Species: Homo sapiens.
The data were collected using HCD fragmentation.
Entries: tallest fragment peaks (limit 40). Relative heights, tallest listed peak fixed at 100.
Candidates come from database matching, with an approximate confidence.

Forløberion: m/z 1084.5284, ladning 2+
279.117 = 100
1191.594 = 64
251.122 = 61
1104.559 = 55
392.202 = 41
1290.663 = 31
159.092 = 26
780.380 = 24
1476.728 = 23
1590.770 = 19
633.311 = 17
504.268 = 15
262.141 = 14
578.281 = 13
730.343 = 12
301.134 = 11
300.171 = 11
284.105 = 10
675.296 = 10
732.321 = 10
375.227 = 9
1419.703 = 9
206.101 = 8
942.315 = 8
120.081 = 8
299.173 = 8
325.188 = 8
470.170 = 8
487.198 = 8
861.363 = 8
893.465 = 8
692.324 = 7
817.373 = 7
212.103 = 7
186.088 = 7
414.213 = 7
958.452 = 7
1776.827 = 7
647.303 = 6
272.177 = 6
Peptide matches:
#1 MFIWNGEVSPNLFEEIDK | 99%
Modified residues: none; Calculated mass: 2167.0296 Da; Precursor error: +5.8 ppm; Bond coverage: 14 of 17
Peak assignments: 279.117 -> b2, 1191.594 -> y10, 251.122 -> a2, 1104.559 -> y9, 392.202 -> b3, 1290.663 -> y11, 159.092 -> Imm-W, 780.380 -> y6, 1476.728 -> y13, 1590.770 -> y14, 633.311 -> y5, 504.268 -> y4, 262.141 -> y2, 578.281 -> b4, 730.343 -> PNLFEE internal, 300.171 -> IW internal, 675.296 -> b5-NH3, 732.321 -> b6-NH3, 375.227 -> y3, 1419.703 -> y12, 120.081 -> Imm-F, 325.188 -> PNL internal, 487.198 -> WNGE internal, 861.363 -> b7-NH3, 893.465 -> y7, 692.324 -> b5, 212.103 -> PN internal, 414.213 -> IWN internal, 272.177 -> IW-CO internal